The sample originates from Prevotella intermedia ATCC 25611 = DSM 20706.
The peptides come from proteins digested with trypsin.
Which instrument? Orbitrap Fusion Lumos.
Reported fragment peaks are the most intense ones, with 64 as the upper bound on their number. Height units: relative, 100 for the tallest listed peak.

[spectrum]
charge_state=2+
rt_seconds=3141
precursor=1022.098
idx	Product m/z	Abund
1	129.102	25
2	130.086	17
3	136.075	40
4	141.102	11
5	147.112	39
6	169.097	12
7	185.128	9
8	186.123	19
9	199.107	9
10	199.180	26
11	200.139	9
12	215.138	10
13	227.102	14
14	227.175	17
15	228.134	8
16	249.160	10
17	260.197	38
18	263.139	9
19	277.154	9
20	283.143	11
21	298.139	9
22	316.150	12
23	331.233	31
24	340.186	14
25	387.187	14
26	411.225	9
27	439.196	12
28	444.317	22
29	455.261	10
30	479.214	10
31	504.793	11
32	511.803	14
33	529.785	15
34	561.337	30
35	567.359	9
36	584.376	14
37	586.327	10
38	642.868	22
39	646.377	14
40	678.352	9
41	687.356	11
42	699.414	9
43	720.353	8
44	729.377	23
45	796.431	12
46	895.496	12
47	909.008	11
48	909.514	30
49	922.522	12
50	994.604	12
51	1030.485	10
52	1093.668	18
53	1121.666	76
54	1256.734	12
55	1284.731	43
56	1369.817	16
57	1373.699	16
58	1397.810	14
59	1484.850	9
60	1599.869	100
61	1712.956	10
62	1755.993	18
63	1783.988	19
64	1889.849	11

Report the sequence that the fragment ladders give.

Precursor m/z 1022.098 at 2+ works out to 2042.181 Da neutral mass.

y series | from C-terminus | start H2O + H+ (19.018):
y1 147.112: +128.094 = K
y2 260.197: +113.085 = L/I
y3 331.233: +71.036 = A
y4 444.317: +113.084 = L/I
y6 646.377: +202.060 = a mass that would fit A + M, or D + S
y8 922.522: +276.145 = a mass that would fit L/I + Y
Beyond the last y ion, up to the whole peptide (MH+): 1120.67 = an unresolved gap

Beginning at a proton (1.007), read the b ions from the N-terminus:
b2 227.175: +226.168 = possibly L/I + L/I
b 567.359: +340.184 = an unresolved gap
b 796.431: +229.072 = a mass that would fit D + N
b 909.514: +113.083 = L/I
b 1121.666: +212.152 = a mass that would fit L/I + V
b 1284.731: +163.065 = Y
b 1397.810: +113.079 = L/I
b 1484.850: +87.040 = S
b 1599.869: +115.019 = D
b 1712.956: +113.087 = L/I
b 1783.988: +71.032 = A
Remaining mass between the last b ion and MH+ - H2O: 241.19 = a mass that would fit K + L/I

What the steps support is <gap 226.168><gap 340.184><gap 229.072>L<gap 212.152>YLSDLALK; they leave the rest open. Each L may be isoleucine.

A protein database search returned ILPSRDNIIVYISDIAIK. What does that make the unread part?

Gap 226.168 -> IL (226.168)
Gap 340.184 -> PSR (340.186)
Gap 229.072 -> DN (229.070)
Gap 212.152 -> IV (212.152)
The whole peptide comes to 2042.178 Da, against 2042.181 measured.

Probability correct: 99%
Identified fragments:
  147.112 y1+
  260.197 y2+
  331.233 y3+
  444.317 y4+
  646.377 y6+
  922.522 y8+
  909.008 y16++
  227.175 b2+
  567.359 b5+
  796.431 b7+
  909.514 b8+
  511.803 b9++
  1121.666 b10+
  561.337 b10++
  1284.731 b11+
  642.868 b11++
  1397.810 b12+
  699.414 b12++
  1484.850 b13+
  1599.869 b14+
  1712.956 b15+
  1783.988 b16+
  129.102 y1-H2O+
  130.086 y1-NH3+
  199.180 a2+
  1093.668 a10+
  1256.734 a11+
  1369.817 a12+
  1755.993 a16+
  185.128 int. IA
  200.139 int. NI-CO
  228.134 int. NI
  249.160 int. YI-CO
  263.139 int. VY
  277.154 int. YI
  298.139 int. ISD-H2O
  316.150 int. ISD
  387.187 int. SDIA
  479.214 int. YISD
  136.075 immonium Y
Probably mixed in: YFQLLTPELAPEGGDASFVFYSEDNKK [z=3] - b3+ 439.196, y6+ 720.353, y8+ 1030.485, y17+ 1889.849